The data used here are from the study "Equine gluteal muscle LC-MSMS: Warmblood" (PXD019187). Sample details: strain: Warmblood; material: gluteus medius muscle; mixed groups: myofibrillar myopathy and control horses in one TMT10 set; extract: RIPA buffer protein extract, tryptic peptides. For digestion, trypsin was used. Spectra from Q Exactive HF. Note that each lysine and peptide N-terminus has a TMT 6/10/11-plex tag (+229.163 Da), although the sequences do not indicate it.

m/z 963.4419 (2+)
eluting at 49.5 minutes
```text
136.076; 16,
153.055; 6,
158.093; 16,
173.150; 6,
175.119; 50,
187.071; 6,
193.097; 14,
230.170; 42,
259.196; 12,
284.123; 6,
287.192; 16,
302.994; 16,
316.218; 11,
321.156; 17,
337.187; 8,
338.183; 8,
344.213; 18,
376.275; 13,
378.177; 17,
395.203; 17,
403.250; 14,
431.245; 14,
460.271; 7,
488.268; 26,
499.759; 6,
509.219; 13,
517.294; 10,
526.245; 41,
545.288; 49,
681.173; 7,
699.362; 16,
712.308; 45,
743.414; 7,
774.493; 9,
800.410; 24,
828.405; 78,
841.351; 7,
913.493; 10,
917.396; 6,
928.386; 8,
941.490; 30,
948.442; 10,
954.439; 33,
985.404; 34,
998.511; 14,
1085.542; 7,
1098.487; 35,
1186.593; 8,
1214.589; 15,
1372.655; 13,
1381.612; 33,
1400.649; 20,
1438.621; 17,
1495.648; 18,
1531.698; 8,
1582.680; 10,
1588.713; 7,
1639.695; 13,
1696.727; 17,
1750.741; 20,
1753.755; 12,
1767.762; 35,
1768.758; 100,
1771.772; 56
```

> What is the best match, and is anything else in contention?
1) GGSGGPGEIGSEGEMGYR, probability 99%

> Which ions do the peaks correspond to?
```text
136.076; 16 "Imm-Y",
153.055; 6 "unassigned",
158.093; 16 "y(1)-NH3",
173.150; 6 "unassigned",
175.119; 50 "y(1)",
187.071; 6 "GE internal",
193.097; 14 "unassigned",
230.170; 42 "cleaved tag",
259.196; 12 "a(1)",
284.123; 6 "PGE internal",
287.192; 16 "b(1)",
302.994; 16 "unassigned",
316.218; 11 "a(2)",
321.156; 17 "y(2)-NH3",
337.187; 8 "unassigned",
338.183; 8 "y(2)",
344.213; 18 "b(2)",
376.275; 13 "unassigned",
378.177; 17 "y(3)-NH3",
395.203; 17 "y(3)",
403.250; 14 "a(3)",
431.245; 14 "b(3)",
460.271; 7 "a(4)",
488.268; 26 "b(4)",
499.759; 6 "unassigned",
509.219; 13 "y(4)-NH3",
517.294; 10 "a(5)",
526.245; 41 "y(4)",
545.288; 49 "b(5)",
681.173; 7 "unassigned",
699.362; 16 "b(7)",
712.308; 45 "y(6)",
743.414; 7 "unassigned",
774.493; 9 "unassigned",
800.410; 24 "a(8)",
828.405; 78 "b(8)",
841.351; 7 "y(7)",
913.493; 10 "a(9)",
917.396; 6 "unassigned",
928.386; 8 "y(8)",
941.490; 30 "b(9)",
948.442; 10 "unassigned",
954.439; 33 "precursor-H2O++",
985.404; 34 "y(9)",
998.511; 14 "b(10)",
1085.542; 7 "b(11)",
1098.487; 35 "y(10)",
1186.593; 8 "a(12)",
1214.589; 15 "b(12)",
1372.655; 13 "a(14)",
1381.612; 33 "y(13)",
1400.649; 20 "b(14)",
1438.621; 17 "y(14)",
1495.648; 18 "y(15)",
1531.698; 8 "b(15)",
1582.680; 10 "y(16)",
1588.713; 7 "b(16)",
1639.695; 13 "y(17)",
1696.727; 17 "unassigned",
1750.741; 20 "unassigned",
1753.755; 12 "unassigned",
1767.762; 35 "unassigned",
1768.758; 100 "unassigned",
1771.772; 56 "unassigned"
```

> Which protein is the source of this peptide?
Immunoglobulin-like and fibronectin type III domain-containing protein 1 (A0A3Q2HDI2), residues 1302 to 1319; the same sequence is also encoded elsewhere (other genes: 1).